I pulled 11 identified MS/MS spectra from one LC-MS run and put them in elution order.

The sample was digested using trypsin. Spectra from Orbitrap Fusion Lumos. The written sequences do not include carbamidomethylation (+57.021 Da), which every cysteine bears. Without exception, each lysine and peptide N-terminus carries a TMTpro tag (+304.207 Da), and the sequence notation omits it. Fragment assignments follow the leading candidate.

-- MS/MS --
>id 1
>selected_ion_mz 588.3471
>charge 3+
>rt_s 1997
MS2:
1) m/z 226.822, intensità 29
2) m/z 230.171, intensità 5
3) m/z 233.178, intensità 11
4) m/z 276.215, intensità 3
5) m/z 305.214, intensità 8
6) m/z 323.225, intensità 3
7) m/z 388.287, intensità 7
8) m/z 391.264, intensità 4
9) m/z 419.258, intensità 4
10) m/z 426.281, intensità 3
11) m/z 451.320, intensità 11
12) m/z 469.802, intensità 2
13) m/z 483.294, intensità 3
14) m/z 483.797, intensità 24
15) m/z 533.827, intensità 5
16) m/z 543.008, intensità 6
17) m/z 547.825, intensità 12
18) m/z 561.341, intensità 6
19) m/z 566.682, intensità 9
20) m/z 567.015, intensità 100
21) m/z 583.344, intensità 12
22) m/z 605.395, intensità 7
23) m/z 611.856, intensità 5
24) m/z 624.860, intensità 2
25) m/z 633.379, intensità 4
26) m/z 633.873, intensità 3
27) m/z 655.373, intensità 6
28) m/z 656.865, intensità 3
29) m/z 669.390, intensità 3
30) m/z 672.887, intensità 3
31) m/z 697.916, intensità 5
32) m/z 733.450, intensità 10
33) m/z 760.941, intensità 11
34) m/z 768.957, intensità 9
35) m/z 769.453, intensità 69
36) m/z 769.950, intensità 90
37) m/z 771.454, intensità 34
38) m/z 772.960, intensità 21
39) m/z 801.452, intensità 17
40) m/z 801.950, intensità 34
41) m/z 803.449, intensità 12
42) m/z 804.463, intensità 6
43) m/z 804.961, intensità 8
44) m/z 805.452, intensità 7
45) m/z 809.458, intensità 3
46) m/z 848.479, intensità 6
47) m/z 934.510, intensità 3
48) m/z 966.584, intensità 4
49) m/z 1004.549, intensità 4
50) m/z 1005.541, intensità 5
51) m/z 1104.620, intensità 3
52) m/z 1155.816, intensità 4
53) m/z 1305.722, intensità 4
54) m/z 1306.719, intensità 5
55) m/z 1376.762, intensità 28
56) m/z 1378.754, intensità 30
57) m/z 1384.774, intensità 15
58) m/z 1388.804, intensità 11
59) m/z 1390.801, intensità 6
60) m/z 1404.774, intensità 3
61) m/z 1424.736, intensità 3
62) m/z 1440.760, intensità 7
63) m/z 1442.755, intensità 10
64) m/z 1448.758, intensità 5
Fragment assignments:
y1	451.320
y3	669.390
y6^2+	672.887
b1	419.258
b2^2+	426.281
b3	966.584
b3^2+	483.797
b4^2+	547.825
b5^2+	583.344
b6^2+	656.865
y3-64	605.395
y4-64	733.450
y5-64	848.479
a1	391.264
precursor-64^3+	567.015
whole tag	305.214
Proposed peptide: NKDQAM(ox)K
Assignment confidence: strong
Next best: n/a
Error: -1.9 ppm; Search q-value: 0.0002; Residues the ladder does not order: none

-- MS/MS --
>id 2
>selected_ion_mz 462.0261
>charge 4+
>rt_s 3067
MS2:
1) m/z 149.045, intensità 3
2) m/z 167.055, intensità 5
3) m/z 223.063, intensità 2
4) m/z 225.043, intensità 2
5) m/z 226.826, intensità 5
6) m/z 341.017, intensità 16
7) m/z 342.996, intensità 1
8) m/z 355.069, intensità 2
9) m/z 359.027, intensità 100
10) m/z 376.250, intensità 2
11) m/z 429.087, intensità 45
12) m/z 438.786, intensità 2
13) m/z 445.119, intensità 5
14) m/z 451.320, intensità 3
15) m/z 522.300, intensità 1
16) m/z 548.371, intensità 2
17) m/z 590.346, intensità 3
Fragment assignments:
y1	451.320
y6^2+	522.300
b1	376.250
b3	590.346
Proposed peptide: AVDLVAQQHQK
Assignment confidence: strong
Next best: n/a
Error: -0.7 ppm; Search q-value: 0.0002; Residues the ladder does not order: V2-D3, L4-V5, A6-Q10

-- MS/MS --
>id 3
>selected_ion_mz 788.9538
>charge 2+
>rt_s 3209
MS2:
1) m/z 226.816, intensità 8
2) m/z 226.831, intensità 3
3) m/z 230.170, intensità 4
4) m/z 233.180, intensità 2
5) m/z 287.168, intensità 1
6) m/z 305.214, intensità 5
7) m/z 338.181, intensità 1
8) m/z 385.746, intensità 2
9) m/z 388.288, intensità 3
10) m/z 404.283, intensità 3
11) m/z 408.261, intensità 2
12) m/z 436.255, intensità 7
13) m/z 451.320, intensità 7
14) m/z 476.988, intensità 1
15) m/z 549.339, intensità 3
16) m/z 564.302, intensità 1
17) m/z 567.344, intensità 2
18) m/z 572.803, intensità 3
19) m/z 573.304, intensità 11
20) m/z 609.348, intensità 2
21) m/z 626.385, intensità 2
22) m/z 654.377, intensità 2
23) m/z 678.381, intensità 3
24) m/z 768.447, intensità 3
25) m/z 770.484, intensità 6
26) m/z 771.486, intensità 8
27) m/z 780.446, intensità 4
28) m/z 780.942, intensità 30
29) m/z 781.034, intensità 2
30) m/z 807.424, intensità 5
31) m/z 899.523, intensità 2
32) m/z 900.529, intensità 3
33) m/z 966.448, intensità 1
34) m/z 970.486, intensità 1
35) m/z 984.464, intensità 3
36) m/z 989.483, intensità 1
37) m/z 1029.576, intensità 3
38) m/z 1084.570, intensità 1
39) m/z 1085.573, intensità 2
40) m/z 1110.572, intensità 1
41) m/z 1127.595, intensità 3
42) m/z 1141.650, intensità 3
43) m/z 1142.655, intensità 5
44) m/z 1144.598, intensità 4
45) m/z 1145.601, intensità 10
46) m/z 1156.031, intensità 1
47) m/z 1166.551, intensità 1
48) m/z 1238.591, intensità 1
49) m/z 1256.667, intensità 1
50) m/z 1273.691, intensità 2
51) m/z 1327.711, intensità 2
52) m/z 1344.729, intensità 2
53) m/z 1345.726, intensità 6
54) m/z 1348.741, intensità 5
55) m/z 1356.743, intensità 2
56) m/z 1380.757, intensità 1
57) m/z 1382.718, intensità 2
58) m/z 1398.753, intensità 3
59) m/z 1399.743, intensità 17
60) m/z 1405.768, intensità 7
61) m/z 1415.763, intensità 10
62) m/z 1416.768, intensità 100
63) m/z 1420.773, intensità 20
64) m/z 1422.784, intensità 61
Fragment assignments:
y1	451.320
y3	770.484
y4	899.523
y6	1141.650
b1	436.255
b2	549.339
b3	678.381
b4	807.424
b5	970.486
a1	408.261
precursor-17^2+	780.446
whole tag	305.214
Proposed peptide: MLEEYRK
Assignment confidence: strong
Next best: n/a
Error: -0.6 ppm; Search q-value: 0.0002; Residues the ladder does not order: none

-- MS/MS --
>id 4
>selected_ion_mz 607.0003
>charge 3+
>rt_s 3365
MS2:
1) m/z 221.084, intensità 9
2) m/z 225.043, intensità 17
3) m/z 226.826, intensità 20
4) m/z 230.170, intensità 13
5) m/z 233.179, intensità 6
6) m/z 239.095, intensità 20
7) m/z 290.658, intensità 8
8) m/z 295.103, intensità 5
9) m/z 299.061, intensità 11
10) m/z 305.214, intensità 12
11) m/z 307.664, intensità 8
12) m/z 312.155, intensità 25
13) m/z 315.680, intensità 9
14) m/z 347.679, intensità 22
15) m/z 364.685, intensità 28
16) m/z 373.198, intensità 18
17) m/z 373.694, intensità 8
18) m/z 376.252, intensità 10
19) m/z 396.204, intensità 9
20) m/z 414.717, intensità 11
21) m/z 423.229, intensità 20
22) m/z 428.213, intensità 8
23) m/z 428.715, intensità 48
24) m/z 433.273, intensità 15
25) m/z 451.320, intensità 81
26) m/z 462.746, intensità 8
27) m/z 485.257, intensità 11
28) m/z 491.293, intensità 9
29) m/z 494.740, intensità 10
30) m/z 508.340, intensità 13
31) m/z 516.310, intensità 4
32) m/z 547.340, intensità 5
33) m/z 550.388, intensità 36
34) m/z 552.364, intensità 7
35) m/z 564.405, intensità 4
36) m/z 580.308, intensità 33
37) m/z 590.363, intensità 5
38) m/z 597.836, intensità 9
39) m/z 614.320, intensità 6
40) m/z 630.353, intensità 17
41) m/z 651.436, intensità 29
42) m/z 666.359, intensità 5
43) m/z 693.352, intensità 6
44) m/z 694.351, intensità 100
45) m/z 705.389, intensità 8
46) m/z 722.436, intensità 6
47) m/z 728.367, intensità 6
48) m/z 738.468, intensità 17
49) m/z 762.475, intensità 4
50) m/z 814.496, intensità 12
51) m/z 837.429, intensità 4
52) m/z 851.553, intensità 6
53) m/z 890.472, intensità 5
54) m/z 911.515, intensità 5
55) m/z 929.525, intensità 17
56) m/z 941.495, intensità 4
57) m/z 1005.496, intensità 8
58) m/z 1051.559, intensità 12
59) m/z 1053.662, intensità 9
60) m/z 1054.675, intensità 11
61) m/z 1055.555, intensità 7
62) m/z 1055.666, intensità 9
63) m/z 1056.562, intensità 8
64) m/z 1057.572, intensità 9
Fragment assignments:
y1	451.320
y2	550.388
y3	651.436
y4	814.496
y5	929.525
b1	376.252
b2	433.273
b3	580.308
b4	694.351
b6	890.472
b7	1005.496
y5-18	911.515
b3-64	516.310
b4-64	630.353
b7-64	941.495
a4	666.359
internal-PVD	312.155
whole tag	305.214
Proposed peptide: AGM(ox)NPVDYTVK
Assignment confidence: very strong
Next best: n/a
Error: -2.9 ppm; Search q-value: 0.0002; Residues the ladder does not order: P5-V6
Likely also present: GDHNQLISSIK (3+, m/z 607.36): y2 564.405, b3 614.320, b4 728.367, y4 738.468, y5 851.553

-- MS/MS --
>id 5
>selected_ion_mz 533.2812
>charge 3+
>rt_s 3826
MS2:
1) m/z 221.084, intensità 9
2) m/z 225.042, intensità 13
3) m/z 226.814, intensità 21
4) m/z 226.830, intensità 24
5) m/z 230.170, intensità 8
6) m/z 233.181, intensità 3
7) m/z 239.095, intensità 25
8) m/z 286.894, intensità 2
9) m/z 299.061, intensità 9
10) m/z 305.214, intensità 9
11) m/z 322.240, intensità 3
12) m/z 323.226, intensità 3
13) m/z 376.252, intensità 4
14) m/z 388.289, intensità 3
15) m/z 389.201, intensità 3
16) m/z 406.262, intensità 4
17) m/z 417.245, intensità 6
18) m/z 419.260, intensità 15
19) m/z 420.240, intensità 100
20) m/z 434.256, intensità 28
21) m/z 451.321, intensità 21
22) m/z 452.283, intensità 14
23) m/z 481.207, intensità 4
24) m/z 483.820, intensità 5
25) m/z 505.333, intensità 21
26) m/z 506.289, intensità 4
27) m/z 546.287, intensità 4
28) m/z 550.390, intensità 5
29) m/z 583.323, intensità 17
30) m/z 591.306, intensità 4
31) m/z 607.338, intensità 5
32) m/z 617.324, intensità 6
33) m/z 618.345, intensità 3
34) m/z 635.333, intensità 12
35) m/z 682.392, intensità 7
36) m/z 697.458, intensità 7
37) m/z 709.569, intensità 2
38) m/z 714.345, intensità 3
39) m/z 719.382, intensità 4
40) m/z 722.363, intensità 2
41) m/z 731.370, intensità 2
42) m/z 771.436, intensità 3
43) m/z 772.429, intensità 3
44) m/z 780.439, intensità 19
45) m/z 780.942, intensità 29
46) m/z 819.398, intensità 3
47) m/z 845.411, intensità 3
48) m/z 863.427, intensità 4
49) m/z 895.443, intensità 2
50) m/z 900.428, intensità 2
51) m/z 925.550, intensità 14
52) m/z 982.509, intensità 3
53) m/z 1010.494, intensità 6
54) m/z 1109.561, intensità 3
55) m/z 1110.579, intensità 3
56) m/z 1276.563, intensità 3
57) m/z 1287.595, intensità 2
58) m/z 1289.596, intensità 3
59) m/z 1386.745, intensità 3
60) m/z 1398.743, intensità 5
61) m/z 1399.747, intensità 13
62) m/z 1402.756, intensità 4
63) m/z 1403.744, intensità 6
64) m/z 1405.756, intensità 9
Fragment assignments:
y3	417.245
y4	546.287
y5	617.324
y6	731.370
y7	845.411
b1	452.283
b2	583.323
b3	682.392
y6-17	714.345
whole tag	305.214
Proposed peptide: FMVANNAELER
Assignment confidence: strong
Next best: n/a
Error: -2.3 ppm; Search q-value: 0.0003; Residues the ladder does not order: L9-R11

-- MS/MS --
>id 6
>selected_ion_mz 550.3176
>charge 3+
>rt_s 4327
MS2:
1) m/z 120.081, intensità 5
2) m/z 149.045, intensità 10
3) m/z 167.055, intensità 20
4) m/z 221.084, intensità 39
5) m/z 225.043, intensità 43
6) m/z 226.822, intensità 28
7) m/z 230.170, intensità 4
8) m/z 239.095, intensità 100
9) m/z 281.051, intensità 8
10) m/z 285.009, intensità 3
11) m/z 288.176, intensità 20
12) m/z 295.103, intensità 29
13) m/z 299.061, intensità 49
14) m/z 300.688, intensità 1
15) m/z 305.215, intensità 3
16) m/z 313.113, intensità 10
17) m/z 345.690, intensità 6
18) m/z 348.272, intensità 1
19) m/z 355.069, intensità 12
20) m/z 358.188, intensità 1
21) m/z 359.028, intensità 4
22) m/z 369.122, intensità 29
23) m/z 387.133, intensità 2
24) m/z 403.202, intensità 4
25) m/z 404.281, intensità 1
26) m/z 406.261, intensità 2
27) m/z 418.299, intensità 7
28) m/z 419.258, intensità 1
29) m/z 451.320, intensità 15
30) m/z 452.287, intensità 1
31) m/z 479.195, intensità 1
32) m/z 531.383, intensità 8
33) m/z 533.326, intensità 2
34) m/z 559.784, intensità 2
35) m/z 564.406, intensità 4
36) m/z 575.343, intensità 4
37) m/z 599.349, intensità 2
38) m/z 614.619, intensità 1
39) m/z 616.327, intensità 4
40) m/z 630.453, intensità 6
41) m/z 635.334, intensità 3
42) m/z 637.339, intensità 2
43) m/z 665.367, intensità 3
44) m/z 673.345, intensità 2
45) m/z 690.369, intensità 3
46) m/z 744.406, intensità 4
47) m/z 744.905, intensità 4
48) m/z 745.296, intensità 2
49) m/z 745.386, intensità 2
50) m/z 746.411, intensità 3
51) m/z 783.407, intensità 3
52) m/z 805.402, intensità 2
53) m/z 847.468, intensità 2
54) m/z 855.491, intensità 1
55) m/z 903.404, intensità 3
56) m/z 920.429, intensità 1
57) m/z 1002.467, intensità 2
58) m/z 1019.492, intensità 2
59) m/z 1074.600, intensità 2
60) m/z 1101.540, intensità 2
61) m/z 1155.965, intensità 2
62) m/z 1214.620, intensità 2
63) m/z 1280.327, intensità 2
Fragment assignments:
y4	575.343
y4^2+	288.176
y5	690.369
y5^2+	345.690
y6	805.402
y6^2+	403.202
y7	920.429
y8	1019.492
y9^2+	559.784
y10^2+	616.327
b1	418.299
b2	531.383
b3	630.453
b7	1074.600
y5-17	673.345
y7-17	903.404
y8-17	1002.467
y9-17	1101.540
y10-17	1214.620
whole tag	305.215
Proposed peptide: ILVVDDDMRLR
Assignment confidence: strong
Next best: n/a
Error: +0.4 ppm; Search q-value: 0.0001; Residues the ladder does not order: M8-R11

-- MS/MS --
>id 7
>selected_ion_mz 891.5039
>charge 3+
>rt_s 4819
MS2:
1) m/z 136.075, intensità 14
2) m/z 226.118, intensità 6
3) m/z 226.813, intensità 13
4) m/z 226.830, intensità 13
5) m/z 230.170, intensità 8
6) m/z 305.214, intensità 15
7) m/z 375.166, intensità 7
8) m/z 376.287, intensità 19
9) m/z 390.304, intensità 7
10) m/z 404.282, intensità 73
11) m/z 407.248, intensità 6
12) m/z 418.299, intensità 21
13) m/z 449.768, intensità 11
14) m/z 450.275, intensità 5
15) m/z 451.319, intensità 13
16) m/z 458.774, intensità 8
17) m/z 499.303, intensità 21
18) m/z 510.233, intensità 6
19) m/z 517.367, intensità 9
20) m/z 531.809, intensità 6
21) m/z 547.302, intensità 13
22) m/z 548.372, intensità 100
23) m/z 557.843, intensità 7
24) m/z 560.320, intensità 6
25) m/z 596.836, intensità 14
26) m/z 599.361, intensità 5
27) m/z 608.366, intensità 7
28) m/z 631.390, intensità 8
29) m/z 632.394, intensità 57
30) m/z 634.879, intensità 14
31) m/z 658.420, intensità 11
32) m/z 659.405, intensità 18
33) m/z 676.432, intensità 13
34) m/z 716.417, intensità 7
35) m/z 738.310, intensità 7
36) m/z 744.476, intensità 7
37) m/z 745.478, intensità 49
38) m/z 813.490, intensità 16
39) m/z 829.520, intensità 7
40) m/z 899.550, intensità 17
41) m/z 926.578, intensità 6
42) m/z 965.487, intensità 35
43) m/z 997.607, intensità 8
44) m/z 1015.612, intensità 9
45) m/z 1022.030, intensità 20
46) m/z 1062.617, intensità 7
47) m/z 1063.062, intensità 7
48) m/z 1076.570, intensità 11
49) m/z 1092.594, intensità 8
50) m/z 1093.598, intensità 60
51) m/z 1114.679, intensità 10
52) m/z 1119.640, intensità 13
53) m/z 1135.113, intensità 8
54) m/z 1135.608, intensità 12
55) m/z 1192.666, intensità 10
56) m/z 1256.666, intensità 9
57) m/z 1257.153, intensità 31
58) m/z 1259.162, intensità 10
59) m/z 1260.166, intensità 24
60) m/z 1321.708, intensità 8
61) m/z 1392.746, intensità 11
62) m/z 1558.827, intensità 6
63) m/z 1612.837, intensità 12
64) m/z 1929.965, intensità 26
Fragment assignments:
y1	451.319
y2	548.372
y3	676.432
y4	813.490
y4^2+	407.248
y5	926.578
y6	997.607
y6^2+	499.303
y11	1558.827
y18^2+	1135.113
b1	404.282
b4	716.417
b7	1015.612
b8	1114.679
b17^2+	1063.062
y3-18	658.420
y3-17	659.405
a1	376.287
whole tag	305.214
y18^2+ M+1	1135.608
Proposed peptide: VPQSISVVTAEEMALHQPK
Assignment confidence: very strong
Next best: n/a
Error: +1.3 ppm; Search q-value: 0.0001; Residues the ladder does not order: P2-S4, I5-V7, T9-M13
Likely also present: LVDLPGYGYAEVPEEMKR (3+, m/z 892.15): b2 517.367, b3 632.394, b4 745.478, b6 899.550, b7 1062.617, y6 1093.598, b8 1119.640, y7 1192.666, y8 1321.708, y9 1392.746, y11 1612.837, y14 1929.965

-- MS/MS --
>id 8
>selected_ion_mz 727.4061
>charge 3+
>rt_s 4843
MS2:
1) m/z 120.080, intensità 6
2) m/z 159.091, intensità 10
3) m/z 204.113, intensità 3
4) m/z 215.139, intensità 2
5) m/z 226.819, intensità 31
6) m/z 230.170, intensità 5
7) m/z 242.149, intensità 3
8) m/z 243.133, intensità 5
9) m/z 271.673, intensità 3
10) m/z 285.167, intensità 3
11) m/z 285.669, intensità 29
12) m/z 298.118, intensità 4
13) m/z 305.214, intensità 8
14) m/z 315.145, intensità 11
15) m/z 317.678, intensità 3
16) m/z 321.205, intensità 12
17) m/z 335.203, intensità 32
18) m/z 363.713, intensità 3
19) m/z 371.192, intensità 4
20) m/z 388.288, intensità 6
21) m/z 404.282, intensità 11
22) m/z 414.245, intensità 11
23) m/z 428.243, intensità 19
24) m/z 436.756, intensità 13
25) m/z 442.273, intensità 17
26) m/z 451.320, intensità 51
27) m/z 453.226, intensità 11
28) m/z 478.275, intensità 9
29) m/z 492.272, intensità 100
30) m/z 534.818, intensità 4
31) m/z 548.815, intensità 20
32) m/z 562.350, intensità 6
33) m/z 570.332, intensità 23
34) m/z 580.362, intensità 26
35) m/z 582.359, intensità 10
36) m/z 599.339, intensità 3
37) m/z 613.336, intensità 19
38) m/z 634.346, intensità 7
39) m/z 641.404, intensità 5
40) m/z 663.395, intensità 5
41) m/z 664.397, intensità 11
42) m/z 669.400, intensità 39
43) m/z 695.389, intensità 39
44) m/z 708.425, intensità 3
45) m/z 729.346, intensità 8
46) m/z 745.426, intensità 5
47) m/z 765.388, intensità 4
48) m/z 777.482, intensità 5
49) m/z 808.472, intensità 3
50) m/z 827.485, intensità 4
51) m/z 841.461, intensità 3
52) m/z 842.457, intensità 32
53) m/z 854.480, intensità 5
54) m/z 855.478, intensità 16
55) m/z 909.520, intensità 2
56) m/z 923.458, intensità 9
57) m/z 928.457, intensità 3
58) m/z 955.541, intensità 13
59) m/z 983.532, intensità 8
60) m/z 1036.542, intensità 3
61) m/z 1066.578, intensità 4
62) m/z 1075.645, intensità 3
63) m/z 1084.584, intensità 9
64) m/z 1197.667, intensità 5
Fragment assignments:
y1	451.320
y2	580.362
y3	695.389
y4	842.457
y5	955.541
y5^2+	478.275
y6	1084.584
y7	1197.667
y7^2+	599.339
b1	442.273
b2	570.332
b2^2+	285.669
b3	669.400
b3^2+	335.203
b4	855.478
b4^2+	428.243
b5	983.532
b5^2+	492.272
b6^2+	548.815
b7^2+	613.336
y2-18	562.350
y6-18	1066.578
a3	641.404
a4	827.485
internal-IE-28	215.139
internal-QI	242.149
internal-IE	243.133
internal-WQ	315.145
internal-QIE	371.192
imm(F)	120.080
imm(W)	159.091
whole tag	305.214
Proposed peptide: HQVWQIEIFDEK
Assignment confidence: very strong
Next best: n/a
Error: +1.9 ppm; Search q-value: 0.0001; Residues the ladder does not order: none
Likely also present: SNQMTGLFSTIDEK (3+, m/z 727.06): b3 634.346, b4 765.388, y4 808.472, y5 909.520, b6 923.458, b7 1036.542

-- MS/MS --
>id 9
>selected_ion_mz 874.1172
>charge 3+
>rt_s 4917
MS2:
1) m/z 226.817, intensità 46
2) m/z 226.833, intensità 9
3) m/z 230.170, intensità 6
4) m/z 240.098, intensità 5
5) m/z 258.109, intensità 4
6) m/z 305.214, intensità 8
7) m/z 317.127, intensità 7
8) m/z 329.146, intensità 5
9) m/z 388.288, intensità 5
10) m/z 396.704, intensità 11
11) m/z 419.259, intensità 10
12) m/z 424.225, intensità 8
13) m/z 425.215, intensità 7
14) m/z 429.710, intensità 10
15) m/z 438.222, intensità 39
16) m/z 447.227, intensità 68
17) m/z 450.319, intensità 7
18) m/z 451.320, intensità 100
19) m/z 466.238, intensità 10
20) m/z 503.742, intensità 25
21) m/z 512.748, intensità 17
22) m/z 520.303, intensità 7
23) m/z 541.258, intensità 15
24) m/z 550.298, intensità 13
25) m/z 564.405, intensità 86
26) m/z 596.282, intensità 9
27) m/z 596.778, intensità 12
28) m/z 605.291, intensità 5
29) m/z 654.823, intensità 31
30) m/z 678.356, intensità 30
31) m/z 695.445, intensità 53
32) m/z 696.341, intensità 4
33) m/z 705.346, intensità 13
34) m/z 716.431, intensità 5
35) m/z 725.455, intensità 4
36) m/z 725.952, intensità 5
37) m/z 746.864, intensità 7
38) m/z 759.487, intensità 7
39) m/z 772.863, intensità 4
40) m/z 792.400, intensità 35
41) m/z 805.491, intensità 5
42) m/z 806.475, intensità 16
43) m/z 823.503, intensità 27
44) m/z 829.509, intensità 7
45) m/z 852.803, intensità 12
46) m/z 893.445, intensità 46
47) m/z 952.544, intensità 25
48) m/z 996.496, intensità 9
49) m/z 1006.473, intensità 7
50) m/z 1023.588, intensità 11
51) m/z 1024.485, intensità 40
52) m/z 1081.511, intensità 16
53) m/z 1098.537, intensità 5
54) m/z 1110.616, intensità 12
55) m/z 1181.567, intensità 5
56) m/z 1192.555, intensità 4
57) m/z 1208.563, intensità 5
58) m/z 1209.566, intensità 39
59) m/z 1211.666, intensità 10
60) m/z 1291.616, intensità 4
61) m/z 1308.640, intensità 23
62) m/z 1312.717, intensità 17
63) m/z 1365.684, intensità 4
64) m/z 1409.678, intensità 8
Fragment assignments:
y1	451.320
y2	564.405
y3	695.445
y4	823.503
y5	952.544
y6	1023.588
y7	1110.616
y8	1211.666
y9	1312.717
b1	419.259
b2	550.298
b3	678.356
b4	792.400
b5	893.445
b6	1024.485
b7	1081.511
b8	1209.566
b9	1308.640
b10	1409.678
y4-18	805.491
y4-17	806.475
b6-18	1006.473
b8-17	1192.555
b9-17	1291.616
a6	996.496
a8	1181.567
internal-EQ-18	240.098
internal-EQ	258.109
internal-MGQ	317.127
internal-AEQ	329.146
whole tag	305.214
Proposed peptide: NMQNTMGQVTTSAEQMLK
Assignment confidence: very strong
Next best: n/a
Error: -0.7 ppm; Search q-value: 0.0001; Residues the ladder does not order: none

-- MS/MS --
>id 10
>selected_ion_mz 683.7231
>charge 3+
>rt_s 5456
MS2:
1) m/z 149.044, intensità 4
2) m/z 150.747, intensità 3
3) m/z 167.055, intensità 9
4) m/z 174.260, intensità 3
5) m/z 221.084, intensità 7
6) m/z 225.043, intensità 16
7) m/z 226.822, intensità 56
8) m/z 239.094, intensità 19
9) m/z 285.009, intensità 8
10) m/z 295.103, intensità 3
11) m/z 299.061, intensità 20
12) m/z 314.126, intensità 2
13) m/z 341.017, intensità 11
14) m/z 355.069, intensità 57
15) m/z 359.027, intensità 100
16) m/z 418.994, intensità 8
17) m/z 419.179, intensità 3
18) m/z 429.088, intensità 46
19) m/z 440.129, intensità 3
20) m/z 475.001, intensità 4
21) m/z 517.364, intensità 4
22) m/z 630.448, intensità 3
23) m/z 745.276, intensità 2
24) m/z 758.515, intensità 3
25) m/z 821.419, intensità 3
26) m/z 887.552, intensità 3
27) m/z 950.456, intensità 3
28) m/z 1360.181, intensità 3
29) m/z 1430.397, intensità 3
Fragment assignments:
y7	821.419
y8	950.456
b2	517.364
b3	630.448
b4	758.515
b5	887.552
Proposed peptide: IVIQEVLEASDIPYR
Assignment confidence: strong
Next best: n/a
Error: -0.2 ppm; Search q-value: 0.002; Residues the ladder does not order: I1-V2, V6-L7, A9-R15

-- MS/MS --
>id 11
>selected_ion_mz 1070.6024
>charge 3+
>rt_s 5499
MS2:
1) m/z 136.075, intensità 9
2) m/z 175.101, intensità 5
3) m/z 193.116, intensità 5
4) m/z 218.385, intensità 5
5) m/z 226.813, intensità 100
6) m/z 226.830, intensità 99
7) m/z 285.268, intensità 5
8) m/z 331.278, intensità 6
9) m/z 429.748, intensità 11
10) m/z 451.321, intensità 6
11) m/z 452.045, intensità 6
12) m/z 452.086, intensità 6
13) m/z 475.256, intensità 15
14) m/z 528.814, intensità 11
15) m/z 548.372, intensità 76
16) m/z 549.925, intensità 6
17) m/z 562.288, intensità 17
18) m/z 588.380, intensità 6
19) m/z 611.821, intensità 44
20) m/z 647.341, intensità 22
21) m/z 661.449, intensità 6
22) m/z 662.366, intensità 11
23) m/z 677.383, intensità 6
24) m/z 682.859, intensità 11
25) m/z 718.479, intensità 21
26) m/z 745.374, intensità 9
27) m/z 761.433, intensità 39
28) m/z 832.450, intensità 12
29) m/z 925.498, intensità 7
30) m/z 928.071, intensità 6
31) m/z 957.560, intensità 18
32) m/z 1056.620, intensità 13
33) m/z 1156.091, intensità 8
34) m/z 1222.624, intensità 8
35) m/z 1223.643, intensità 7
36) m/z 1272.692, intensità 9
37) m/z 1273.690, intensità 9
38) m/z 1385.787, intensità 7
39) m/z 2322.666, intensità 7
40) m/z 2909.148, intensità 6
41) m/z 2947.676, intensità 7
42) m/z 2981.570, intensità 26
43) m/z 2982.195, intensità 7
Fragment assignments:
y1	451.321
y2	548.372
y3	661.449
y4	718.479
b3	662.366
b4	761.433
b6	957.560
b7	1056.620
b9	1272.692
b10	1385.787
y13-17^2+	832.450
imm(Y)	136.075
b9 M+1	1273.690
Proposed peptide: ELDVPVVTDLGSGSLVDLSQYGLPK
Assignment confidence: strong
Next best: n/a
Error: +3.9 ppm; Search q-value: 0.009; Residues the ladder does not order: E1-D3, P5-V6, T8-D9, G11-Y21